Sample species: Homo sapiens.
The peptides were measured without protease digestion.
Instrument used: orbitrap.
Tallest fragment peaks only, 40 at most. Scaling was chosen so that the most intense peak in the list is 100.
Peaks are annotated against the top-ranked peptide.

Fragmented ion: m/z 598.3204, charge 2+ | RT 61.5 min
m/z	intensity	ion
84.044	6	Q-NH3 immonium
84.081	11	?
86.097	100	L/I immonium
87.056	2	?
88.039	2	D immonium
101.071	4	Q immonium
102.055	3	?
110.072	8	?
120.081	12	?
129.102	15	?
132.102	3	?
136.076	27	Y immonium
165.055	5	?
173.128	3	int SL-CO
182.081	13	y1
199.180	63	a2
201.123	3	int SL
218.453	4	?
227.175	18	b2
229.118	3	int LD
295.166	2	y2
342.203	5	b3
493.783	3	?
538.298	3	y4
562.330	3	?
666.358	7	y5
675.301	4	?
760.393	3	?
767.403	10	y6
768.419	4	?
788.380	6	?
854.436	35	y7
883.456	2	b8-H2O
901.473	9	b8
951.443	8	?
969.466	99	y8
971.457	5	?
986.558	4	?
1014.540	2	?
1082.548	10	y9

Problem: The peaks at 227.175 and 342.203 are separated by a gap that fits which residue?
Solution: Between the peaks lies a gap of 115.028, matching aspartate (D), for which the residue mass is 115.027.

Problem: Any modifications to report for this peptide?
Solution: None.

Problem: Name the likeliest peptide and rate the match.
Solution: LLDSTQRSLY
Confidence: firm, 99%

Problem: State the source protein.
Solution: Zinc finger protein 426 (ZNF426, Q9BUY5), residues 58 to 67.

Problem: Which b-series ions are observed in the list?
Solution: b2, b3 and b8.

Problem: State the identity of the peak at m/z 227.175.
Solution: m/z 227.175 is assigned as b2, that is, the first 2 residues (LL), charge 1+.

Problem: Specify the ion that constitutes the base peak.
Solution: The ion L/I immonium accounts for m/z 86.097: the immonium ion of leucine or isoleucine.